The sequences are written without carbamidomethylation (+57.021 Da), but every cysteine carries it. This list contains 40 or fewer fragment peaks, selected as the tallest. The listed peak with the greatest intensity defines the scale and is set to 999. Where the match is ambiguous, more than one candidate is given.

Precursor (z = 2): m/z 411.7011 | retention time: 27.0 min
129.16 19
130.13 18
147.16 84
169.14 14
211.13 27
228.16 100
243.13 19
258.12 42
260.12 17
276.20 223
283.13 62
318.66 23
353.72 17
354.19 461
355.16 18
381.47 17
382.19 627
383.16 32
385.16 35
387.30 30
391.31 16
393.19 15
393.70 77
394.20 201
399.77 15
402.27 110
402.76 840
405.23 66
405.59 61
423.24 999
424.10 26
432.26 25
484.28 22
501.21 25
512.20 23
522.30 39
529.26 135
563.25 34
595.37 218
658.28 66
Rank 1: EGNVFEK [almost certain]
Molecular formula: C36H55N9O13 | Monoisotopic mass: 821.3919 Da | Bonds covered: 5 of 6 | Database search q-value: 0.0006 | From protein: coproporphyrinogen oxidase (AB1Y20_003871, A0AB34J8I0) | Species: Prymnesium parvum
What each peak is: y3+ = 423.24 | precursor-H2O++ = 402.76 | b4-H2O+ = 382.19 | y2+ = 276.20 | b5-H2O+ = 529.26 | y1+ = 147.16 | y3-H2O+ = 405.23 | b6-H2O+ = 658.28 | b3-H2O+ = 283.13 | y2-H2O+ = 258.12 | y4+ = 522.30 | y3+ M+1 = 424.10 | y5++ = 318.66

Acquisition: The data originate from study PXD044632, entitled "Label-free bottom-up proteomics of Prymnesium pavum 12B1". The sample analysed here came from Prymnesium parvum. Recorded for this sample: strain: 12B1; material: lyophilized cell pellet; extract: tryptic peptides (urea/SDS lysate). Enzyme: trypsin. Setup: Orbitrap Fusion, CID. Fragments were measured at unit resolution, so match them within 0.5 m/z.